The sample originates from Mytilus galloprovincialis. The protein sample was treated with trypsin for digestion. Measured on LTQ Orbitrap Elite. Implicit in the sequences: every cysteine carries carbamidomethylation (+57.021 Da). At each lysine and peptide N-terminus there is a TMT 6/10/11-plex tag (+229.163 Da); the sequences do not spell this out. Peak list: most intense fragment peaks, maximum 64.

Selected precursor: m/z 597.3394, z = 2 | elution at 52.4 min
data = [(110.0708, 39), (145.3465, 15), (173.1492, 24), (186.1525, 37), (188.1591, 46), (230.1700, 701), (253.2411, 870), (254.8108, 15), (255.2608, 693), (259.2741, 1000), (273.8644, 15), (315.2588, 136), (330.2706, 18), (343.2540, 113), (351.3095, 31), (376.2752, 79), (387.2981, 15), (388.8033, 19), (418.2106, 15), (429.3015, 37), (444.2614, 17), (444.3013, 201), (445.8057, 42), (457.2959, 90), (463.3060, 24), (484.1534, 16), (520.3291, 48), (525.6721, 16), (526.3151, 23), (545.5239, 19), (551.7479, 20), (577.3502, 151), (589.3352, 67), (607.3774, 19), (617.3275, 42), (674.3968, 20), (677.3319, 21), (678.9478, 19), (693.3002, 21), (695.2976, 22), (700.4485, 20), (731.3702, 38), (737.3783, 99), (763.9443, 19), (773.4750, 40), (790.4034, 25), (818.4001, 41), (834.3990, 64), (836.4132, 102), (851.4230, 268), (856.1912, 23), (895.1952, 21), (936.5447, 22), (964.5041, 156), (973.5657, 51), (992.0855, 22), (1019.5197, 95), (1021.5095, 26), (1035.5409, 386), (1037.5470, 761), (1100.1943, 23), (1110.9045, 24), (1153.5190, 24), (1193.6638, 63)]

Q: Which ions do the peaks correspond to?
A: 376.28 = y1 +K | 463.31 = y2 +S | 520.33 = y3 +G | 577.35 = y4 +G | 737.38 = y5 +C | 851.42 = y6 +N | 343.25 = b1 +L | 457.30 = b2 +N | 617.33 = b3 +C | 731.37 = b5 +GG | 818.40 = b6 +S | 834.40 = y6-17 | 315.26 = a1 | 429.30 = a2 | 589.34 = a3 | 790.40 = a6 | 1193.66 = precursor | 230.17 = tag ion

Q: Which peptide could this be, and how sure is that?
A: LNCGGSK
Match confidence: secure
Close rivals: -

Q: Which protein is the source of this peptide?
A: aldehyde dehydrogenase (NAD(+)) (MGAL_10B092380B, A0A8B6DV58), residues 194 to 200.

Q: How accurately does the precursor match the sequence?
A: m/z (calc) = 597.3393; error = +0.2 ppm.